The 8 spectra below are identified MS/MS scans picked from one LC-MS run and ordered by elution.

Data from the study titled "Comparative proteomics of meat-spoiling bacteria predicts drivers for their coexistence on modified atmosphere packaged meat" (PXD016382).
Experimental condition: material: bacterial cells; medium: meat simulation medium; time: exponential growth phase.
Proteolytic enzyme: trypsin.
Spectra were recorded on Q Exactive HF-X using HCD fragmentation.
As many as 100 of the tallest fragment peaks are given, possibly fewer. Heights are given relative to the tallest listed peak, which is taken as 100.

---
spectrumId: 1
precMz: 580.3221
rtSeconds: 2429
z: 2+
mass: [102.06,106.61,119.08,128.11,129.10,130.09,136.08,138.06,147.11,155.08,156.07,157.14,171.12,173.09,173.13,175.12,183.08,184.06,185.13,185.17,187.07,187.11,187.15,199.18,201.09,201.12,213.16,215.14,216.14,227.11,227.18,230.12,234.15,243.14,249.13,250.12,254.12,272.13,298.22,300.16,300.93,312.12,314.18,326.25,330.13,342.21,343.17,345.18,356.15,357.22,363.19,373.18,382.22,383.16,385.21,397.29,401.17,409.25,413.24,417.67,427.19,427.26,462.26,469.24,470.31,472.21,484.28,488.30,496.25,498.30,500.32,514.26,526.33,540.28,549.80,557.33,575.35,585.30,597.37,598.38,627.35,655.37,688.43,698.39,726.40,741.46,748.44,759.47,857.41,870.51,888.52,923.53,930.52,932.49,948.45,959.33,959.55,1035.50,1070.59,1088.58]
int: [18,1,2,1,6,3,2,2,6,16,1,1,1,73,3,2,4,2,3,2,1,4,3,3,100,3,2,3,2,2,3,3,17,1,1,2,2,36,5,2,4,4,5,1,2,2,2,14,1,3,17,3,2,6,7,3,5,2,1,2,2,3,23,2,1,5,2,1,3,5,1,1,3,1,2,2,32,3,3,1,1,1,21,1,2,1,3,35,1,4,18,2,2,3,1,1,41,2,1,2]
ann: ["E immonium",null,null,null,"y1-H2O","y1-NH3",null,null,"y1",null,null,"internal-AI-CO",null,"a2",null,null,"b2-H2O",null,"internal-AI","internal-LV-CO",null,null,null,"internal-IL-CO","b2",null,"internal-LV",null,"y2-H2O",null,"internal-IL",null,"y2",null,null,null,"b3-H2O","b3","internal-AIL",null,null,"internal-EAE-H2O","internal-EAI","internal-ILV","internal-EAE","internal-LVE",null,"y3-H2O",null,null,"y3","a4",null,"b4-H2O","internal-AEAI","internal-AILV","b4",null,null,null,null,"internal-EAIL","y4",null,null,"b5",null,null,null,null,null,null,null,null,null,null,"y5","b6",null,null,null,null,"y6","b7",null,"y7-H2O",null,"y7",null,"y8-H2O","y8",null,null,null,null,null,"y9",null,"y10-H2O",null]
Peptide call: AEAEAILVESK
Confidence: confident
Mods: none | Elemental formula: C50H86N12O19 | Theoretical neutral mass: 1158.6132 Da | Backbone bonds with an ion: 9 of 10

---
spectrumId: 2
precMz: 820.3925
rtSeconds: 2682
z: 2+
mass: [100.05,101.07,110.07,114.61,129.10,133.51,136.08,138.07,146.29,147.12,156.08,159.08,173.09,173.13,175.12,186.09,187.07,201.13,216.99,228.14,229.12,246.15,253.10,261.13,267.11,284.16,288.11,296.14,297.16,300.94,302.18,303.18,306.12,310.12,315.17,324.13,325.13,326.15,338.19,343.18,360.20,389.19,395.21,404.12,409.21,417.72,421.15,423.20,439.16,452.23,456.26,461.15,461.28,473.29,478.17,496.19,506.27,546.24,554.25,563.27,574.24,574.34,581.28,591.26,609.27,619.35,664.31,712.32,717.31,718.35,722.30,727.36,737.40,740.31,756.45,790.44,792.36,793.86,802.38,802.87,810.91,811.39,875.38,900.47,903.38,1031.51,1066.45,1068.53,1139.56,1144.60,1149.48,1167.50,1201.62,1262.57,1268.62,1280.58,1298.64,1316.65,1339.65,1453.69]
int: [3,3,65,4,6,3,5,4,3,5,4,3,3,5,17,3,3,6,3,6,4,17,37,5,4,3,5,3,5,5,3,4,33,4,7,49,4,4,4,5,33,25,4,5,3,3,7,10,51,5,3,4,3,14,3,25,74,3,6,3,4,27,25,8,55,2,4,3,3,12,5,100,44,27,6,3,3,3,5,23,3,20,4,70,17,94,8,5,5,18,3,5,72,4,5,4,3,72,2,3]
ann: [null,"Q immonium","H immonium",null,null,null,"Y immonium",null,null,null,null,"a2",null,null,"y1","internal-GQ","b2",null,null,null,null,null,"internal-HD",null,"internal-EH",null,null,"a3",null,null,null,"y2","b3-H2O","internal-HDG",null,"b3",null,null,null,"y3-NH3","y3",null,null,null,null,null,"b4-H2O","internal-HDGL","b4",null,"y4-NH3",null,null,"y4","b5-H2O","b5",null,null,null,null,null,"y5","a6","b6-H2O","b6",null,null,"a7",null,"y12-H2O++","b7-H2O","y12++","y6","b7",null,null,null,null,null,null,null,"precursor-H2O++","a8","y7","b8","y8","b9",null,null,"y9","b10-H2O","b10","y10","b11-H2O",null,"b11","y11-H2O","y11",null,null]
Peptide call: GEHDGLMYYTIGQR
Confidence: confident
Mods: none | Elemental formula: C71H106N20O23S | Theoretical neutral mass: 1638.7460 Da | Backbone bonds with an ion: 12 of 13
Another precursor seems to contribute: SLTAEADYTIDVQSK, charge 2, m/z 820.92; its peaks: 147.12 is y1 | 201.13 is b2 | 302.18 is b3 | 461.28 is y4 | 790.44 is y7 | 1068.53 is y9 | 1268.62 is y11 | 1339.65 is y12

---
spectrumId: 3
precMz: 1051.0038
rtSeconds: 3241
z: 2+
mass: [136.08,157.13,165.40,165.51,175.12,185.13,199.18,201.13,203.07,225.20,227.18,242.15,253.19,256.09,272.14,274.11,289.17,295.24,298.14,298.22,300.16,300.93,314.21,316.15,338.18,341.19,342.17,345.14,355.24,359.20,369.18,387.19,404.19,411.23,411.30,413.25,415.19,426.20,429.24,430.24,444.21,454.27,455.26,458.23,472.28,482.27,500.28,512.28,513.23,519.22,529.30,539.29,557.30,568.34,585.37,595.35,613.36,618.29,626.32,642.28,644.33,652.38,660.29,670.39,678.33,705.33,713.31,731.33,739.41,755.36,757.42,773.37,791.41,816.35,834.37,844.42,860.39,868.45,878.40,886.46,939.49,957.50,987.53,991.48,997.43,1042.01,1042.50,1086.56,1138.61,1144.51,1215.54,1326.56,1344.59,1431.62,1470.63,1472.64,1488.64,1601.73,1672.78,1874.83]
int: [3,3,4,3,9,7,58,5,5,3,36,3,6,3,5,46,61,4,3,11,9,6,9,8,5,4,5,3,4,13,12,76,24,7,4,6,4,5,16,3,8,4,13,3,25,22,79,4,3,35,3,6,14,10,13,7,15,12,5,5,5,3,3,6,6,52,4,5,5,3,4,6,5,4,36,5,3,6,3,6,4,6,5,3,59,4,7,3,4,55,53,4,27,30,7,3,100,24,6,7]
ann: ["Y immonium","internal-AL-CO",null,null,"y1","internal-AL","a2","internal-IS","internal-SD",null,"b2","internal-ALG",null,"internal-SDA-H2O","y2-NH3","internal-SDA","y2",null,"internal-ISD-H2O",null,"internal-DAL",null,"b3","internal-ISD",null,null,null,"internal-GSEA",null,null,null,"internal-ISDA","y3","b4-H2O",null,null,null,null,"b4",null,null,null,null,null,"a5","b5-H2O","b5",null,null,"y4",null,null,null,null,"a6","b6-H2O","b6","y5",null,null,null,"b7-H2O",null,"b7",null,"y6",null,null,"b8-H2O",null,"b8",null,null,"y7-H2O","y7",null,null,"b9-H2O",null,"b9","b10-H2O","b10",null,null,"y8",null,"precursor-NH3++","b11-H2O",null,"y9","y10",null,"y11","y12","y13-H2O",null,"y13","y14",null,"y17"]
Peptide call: LISDALGSEAFYESVDDNR
Confidence: confident
Mods: none | Elemental formula: C90H137N23O35 | Theoretical neutral mass: 2099.9647 Da | Backbone bonds with an ion: 17 of 18

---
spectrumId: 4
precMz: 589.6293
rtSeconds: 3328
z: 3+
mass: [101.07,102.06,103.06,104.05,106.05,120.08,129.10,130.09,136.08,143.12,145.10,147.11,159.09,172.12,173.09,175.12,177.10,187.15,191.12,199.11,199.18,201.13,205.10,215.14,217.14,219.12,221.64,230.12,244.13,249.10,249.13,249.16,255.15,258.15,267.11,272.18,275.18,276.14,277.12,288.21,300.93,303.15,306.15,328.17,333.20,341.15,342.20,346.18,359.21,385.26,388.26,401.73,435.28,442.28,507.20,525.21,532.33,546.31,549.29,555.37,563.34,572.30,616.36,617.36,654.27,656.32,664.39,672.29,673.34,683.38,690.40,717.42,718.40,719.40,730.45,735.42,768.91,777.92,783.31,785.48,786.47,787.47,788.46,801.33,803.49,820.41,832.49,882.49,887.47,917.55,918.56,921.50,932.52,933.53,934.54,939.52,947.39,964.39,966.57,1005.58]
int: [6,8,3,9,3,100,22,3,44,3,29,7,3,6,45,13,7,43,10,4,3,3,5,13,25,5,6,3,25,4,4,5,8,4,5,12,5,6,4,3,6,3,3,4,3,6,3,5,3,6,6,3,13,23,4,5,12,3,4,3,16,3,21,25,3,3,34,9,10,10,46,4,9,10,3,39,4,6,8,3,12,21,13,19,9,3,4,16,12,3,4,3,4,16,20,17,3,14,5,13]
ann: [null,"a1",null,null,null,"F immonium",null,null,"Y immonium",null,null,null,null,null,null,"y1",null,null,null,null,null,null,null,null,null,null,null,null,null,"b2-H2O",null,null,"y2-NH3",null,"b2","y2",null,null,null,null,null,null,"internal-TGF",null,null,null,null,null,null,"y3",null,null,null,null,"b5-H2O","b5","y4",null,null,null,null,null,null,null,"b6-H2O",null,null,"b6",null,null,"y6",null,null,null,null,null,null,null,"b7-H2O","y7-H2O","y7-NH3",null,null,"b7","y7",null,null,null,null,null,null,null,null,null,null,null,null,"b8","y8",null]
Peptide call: EHGSNFEYLTGFIPR
Confidence: confident
Mods: none | Elemental formula: C81H115N21O24 | Theoretical neutral mass: 1765.8424 Da | Backbone bonds with an ion: 10 of 14
Another precursor seems to contribute: TAAFGLPMLQK, charge 2, m/z 588.83; its peaks: 147.11 is y1 | 173.09 is b2 | 244.13 is b3 | 275.18 is y2 | 388.26 is y3 | 616.36 is y5 | 933.53 is y8

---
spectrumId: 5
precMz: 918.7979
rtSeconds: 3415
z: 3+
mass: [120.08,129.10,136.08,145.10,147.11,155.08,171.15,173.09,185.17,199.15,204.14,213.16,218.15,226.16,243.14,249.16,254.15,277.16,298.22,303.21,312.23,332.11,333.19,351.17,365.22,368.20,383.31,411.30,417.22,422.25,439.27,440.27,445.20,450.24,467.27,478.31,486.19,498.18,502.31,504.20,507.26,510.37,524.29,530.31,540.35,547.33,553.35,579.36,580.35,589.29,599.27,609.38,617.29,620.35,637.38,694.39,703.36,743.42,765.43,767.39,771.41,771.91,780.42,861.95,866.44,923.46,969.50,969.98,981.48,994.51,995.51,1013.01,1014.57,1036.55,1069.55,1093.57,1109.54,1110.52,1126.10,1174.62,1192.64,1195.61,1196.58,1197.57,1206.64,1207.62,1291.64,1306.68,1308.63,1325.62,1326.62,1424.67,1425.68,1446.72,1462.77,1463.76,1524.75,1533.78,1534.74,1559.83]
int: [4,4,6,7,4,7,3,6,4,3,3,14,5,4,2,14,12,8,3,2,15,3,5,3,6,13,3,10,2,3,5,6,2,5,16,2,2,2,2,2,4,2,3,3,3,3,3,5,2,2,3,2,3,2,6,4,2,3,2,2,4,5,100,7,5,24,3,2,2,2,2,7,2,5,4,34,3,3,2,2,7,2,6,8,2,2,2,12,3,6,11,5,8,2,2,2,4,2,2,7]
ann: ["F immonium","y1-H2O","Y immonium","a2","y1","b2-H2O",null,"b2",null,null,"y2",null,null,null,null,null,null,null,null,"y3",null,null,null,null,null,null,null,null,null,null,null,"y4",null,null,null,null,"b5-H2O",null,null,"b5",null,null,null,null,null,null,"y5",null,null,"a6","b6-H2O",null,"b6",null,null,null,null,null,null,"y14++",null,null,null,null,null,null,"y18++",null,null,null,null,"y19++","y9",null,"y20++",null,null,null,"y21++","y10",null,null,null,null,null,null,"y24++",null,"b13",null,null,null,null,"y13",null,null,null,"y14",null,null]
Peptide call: TASDELLSGSFLSSGQC(cam)YAQVIHVGK
Confidence: fairly confident
Mods: carbamidomethylation on C17 | Elemental formula: C119H188N32O41S | Theoretical neutral mass: 2753.3330 Da | Backbone bonds with an ion: 14 of 25
Another precursor seems to contribute: IYPGVNVGIGGDDTLFAK, charge 2, m/z 918.49; its peaks: 218.15 is y2 | 277.16 is b2 | 365.22 is y3 | 478.31 is y4 | 530.31 is b5 | 579.36 is y5 | 694.39 is y6 | 743.42 is b7 | 866.44 is y8 | 923.46 is y9 | 1036.55 is y10 | 1093.57 is y11 | 1192.64 is y12 | 1306.68 is y13 | 1462.77 is y15 | 1559.83 is y16

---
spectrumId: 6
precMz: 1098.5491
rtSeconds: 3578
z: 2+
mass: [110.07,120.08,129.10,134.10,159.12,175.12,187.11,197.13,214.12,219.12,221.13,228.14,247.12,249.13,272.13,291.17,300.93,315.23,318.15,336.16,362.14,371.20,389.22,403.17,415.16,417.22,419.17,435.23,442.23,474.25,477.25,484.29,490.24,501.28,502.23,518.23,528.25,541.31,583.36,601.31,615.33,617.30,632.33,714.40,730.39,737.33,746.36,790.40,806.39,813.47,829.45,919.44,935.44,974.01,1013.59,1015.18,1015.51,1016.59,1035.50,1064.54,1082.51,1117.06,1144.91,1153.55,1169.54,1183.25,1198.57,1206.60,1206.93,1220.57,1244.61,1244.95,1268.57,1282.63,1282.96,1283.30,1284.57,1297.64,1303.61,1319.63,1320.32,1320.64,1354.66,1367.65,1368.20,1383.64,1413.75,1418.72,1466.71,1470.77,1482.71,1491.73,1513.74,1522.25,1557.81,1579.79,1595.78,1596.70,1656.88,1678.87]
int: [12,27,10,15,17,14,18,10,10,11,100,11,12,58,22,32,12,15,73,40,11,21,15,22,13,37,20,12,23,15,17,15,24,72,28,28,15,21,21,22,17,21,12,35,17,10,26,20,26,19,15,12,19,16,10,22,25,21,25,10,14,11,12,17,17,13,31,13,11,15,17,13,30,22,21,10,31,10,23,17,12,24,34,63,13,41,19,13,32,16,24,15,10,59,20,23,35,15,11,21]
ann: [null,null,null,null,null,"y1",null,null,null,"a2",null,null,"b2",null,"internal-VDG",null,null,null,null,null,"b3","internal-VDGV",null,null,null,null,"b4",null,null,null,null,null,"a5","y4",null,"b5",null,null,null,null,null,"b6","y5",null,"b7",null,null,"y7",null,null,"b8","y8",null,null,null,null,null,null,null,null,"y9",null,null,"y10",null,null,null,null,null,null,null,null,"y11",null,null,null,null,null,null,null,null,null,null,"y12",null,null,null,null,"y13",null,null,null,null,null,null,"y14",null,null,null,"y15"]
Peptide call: M(ox)VDGVVLVVDAYEGTMPQTR
Confidence: confident
Mods: oxidation on M1 | Elemental formula: C94H154N24O32S2 | Theoretical neutral mass: 2195.0602 Da | Backbone bonds with an ion: 15 of 19
Another precursor seems to contribute: VNVEVVSGPAGGDPAAVVFDAVK, charge 2, m/z 1099.09; its peaks: 214.12 is b2 | 442.23 is b4 | 541.31 is b5 | 1016.59 is y10 | 1413.75 is y15 | 1470.77 is y16 | 1557.81 is y17 | 1656.88 is y18

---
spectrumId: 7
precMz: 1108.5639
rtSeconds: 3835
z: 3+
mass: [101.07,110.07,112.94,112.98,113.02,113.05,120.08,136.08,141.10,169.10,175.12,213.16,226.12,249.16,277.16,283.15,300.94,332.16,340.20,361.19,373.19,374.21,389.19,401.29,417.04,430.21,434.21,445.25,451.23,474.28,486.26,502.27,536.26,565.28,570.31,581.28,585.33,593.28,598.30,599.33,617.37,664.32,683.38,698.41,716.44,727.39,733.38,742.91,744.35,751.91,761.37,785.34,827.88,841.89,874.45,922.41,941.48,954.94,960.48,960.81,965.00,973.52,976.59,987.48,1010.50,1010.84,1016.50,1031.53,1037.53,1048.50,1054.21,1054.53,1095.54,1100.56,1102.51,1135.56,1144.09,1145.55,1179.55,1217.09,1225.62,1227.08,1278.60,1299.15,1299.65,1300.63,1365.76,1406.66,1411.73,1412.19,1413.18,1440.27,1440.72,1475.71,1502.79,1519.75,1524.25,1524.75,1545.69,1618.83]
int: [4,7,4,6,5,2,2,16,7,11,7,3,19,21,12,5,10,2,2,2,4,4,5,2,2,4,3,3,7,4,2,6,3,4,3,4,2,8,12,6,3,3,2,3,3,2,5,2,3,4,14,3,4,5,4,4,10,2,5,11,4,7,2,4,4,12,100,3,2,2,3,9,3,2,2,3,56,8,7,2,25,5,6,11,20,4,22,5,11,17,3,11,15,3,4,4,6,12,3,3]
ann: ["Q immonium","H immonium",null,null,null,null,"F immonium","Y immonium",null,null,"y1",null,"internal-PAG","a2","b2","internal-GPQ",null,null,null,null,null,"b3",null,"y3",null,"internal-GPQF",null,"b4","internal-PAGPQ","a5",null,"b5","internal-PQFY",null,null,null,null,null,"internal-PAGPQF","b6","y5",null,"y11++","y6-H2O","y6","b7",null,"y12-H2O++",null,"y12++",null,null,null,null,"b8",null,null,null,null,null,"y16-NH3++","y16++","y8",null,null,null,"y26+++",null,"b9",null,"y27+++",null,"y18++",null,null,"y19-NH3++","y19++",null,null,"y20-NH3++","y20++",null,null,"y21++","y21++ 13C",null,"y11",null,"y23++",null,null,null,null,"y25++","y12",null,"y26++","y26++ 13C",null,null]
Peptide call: YLPAGPQFYPEDQVTDHPEYFIVSELIR
Confidence: confident
Mods: none | Elemental formula: C156H223N35O46 | Theoretical neutral mass: 3322.6186 Da | Backbone bonds with an ion: 18 of 27

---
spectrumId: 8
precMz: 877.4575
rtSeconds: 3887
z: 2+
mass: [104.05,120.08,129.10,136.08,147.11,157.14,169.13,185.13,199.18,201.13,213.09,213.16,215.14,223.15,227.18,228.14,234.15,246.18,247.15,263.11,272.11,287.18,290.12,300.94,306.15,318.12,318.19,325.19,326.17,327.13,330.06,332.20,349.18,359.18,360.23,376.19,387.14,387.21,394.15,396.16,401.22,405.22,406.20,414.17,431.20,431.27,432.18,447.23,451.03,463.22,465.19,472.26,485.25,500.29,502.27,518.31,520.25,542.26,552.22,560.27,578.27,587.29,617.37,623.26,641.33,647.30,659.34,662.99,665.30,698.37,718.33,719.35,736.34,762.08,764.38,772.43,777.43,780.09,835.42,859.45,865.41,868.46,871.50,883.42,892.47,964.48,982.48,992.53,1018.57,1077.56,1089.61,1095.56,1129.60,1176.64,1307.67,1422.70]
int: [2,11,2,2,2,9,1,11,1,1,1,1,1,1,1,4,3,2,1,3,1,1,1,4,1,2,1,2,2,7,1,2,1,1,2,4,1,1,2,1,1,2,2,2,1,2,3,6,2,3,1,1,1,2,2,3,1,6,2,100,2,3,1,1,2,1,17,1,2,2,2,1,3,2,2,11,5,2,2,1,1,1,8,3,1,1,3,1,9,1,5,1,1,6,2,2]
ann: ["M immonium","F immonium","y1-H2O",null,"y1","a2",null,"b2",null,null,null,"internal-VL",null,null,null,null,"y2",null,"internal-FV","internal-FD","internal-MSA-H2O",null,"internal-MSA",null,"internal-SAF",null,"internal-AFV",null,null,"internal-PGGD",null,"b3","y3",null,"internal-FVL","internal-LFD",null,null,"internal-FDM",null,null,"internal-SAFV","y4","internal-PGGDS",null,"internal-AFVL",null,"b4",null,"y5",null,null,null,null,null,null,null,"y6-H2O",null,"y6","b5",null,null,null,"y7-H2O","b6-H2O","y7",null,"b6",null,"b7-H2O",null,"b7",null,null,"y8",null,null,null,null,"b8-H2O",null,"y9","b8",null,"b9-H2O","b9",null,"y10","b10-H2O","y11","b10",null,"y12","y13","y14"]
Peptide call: ALFDMSAFVLVPGGDSK
Confidence: confident
Mods: none | Elemental formula: C80H124N18O24S | Theoretical neutral mass: 1752.8757 Da | Backbone bonds with an ion: 15 of 16